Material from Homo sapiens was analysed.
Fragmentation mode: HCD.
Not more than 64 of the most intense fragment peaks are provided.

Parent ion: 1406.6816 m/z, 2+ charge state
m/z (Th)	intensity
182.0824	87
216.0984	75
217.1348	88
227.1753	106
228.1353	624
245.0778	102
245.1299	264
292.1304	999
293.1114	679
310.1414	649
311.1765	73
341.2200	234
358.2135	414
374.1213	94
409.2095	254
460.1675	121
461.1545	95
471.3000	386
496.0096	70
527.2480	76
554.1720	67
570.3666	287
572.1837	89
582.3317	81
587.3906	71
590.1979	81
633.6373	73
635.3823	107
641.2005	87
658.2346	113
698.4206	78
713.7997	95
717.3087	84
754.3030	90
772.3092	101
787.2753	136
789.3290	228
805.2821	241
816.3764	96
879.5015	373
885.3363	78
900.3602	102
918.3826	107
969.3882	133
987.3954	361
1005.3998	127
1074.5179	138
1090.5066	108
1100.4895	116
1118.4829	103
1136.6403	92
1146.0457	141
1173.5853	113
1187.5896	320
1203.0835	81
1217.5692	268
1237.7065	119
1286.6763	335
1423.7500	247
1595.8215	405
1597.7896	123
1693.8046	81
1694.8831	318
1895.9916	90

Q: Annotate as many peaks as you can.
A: 182.0824 [y1]; 310.1414 [y2]; 409.2095 [y3]; 635.3823 [y5]; 879.5015 [y7]; 1136.6403 [y9]; 1237.7065 [y10]; 1423.7500 [y12]; 1595.8215 [y14]; 1694.8831 [y15]; 789.3290 [b7]; 918.3826 [b8]; 1005.3998 [b9]; 1118.4829 [b10]; 1217.5692 [b11]; 1146.0457 [b21++]; 292.1304 [y2-H2O]; 293.1114 [y2-NH3]; 311.1765 [b3-H2O]; 527.2480 [b5-H2O]; 772.3092 [b7-NH3]; 900.3602 [b8-H2O]; 987.3954 [b9-H2O]; 1100.4895 [b10-H2O]; 216.0984 [SQ internal]; 217.1348 [PF-CO internal]; 227.1753 [LL internal]; 228.1353 [VQ internal]; 245.0778 [ED internal]; 245.1299 [PF internal]; 341.2200 [LVQ internal]; 358.2135 [PFL internal]; 374.1213 [EDE internal]; 460.1675 [QSED internal]; 461.1545 [SEDE internal]; 471.3000 [PFLL internal]; 570.3666 [PFLLV internal]

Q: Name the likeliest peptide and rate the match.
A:
* ISQSEDEESIVGDGETKEPFLLVQY (0.99)

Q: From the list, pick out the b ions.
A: b7, b8, b9, b10, b11 and b21.